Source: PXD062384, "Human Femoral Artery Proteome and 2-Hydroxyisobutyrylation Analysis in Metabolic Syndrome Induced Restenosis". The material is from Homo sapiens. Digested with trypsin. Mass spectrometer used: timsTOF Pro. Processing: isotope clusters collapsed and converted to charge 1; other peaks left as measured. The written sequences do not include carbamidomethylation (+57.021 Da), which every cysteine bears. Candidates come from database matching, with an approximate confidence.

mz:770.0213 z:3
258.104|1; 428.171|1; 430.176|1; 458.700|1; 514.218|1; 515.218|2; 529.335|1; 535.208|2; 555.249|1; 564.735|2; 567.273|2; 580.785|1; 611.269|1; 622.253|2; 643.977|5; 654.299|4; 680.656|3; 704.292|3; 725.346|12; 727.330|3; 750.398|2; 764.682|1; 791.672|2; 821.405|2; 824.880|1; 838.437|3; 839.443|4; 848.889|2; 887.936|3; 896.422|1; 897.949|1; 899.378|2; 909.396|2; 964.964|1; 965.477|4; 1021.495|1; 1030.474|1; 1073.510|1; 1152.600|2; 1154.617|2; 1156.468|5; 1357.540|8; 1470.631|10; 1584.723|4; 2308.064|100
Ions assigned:
514.22: b9(2+)
567.27: y4
622.25: b11(2+)
654.30: y5
725.35: y6
821.41: y7-NH3
838.44: y7
896.42: y16(2+)
899.38: b8
964.96: y17(2+)
1152.60: y10
1156.47: b10
1357.54: b12
1470.63: b13
2308.06: p
Proposed sequence: YSEHSGTHQESNLIASYQEK
Estimated confidence: 0.99
Close rivals: none in contention
Chemical formula: C98H146N28O37 | Precursor error: +0.7 ppm | Bonds covered: 11 of 19 | Protein: Protein prune homolog 2 (PRUNE2, Q8WUY3) | Taxon: Homo sapiens | Precursor neutral mass: 2307.042 Da | Residues whose order the peaks leave open: Y1-E3, S5-H8, Y17-K20